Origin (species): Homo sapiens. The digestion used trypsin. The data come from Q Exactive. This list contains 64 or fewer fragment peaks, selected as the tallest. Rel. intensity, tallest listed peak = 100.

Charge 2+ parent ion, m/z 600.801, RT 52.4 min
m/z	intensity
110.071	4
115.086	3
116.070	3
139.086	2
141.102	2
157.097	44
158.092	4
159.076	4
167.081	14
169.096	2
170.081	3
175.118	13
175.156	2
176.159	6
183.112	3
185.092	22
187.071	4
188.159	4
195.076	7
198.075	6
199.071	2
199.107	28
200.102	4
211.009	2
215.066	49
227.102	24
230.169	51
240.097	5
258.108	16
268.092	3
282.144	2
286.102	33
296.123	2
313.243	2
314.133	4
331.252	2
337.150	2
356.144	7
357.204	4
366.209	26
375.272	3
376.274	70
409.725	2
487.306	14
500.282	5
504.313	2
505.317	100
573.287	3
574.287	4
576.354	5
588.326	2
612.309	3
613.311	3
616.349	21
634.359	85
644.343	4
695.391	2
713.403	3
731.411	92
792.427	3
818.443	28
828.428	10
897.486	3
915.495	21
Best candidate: (ac)-GDAPSPEEK(tmt) (very high, 99%)
Modified residues: acetylation on the N-terminus and a TMT 6/10/11-plex tag on K9; Share of listed intensity explained: 85%; Source protein: Tyrosine--tRNA ligase, cytoplasmic (YARS1, P54577); Position in protein: 2-10; Organism: Homo sapiens
Fragment assignments:
505.317: y2
731.411: y4
634.359: y3
376.274: y1
230.169: intact tag
215.066: b2
157.097: internal-PS-CO
286.102: b3
818.443: y5
199.107: internal-PE-CO
366.209: y4^2
227.102: internal-PE
185.092: internal-PS
915.495: y6
616.349: y3-H2O
258.108: a3
487.306: y2-H2O
167.081: internal-PS-H2O
356.144: internal-PEE
357.204: y4-H2O^2
187.071: a2
314.133: internal-SPE
713.403: y4-H2O
897.486: y6-H2O
268.092: b3-H2O
169.096: internal-AP
141.102: internal-AP-CO
282.144: internal-PSP
296.123: internal-SPE-H2O
409.725: y5^2